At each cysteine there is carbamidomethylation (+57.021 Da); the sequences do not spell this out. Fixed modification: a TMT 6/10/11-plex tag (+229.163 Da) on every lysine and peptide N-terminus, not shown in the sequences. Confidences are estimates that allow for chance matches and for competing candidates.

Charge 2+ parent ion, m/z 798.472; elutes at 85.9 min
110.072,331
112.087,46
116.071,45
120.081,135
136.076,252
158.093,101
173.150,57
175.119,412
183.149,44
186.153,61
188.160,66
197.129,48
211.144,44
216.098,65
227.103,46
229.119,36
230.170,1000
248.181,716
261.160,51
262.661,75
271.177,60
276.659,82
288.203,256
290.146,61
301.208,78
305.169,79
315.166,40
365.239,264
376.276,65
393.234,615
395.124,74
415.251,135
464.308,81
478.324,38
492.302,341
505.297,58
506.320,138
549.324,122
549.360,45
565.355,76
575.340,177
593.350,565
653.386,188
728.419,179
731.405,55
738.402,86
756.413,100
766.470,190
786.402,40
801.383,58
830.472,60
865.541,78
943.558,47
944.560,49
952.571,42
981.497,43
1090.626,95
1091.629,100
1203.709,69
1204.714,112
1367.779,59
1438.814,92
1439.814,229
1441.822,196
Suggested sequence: YLFLVSQVELR, probability 99%
PTMs: only the fixed ones
Calculated monoisotopic mass: 1594.9286 Da
Matched intensity: 53%
Cleavages seen: 8 of 10
Protein match: Isoleucine--tRNA ligase (ileS, Q5N1G1)
Protein positions: 883-893
Measured neutral mass: 1594.929 Da
Order not shown by the fragments: Q7-E9
Peak annotations:
- 112.087: immonium R-NH3
- 120.081: immonium F
- 136.076: immonium Y
- 158.093: y1-NH3
- 175.119: y1
- 230.170: tag ion
- 271.177: y2-NH3
- 288.203: y2
- 315.166: int(VSQ)
- 365.239: a1
- 393.234: b1
- 478.324: a2
- 506.320: b2
- 593.350: y10-H2O(2+)
- 653.386: b3
- 731.405: y6
- 766.470: b4
- 830.472: y7
- 865.541: b5
- 943.558: y8
- 944.560: y8 isotope
- 952.571: b6
- 1090.626: y9
- 1091.629: y9 isotope
- 1203.709: y10

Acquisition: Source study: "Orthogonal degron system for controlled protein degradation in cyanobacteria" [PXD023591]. The sample was obtained from Synechococcus elongatus PCC 7942 = FACHB-805. Recorded for this sample: strain: PCC 7942; method: TMT labelling, nanoLC-MS/MS Q Exactive HF-X, HCD DDA; mixed conditions: uninduced, 2 h induced, 4 h induced degron system (3 replicates each). The protease here was trypsin.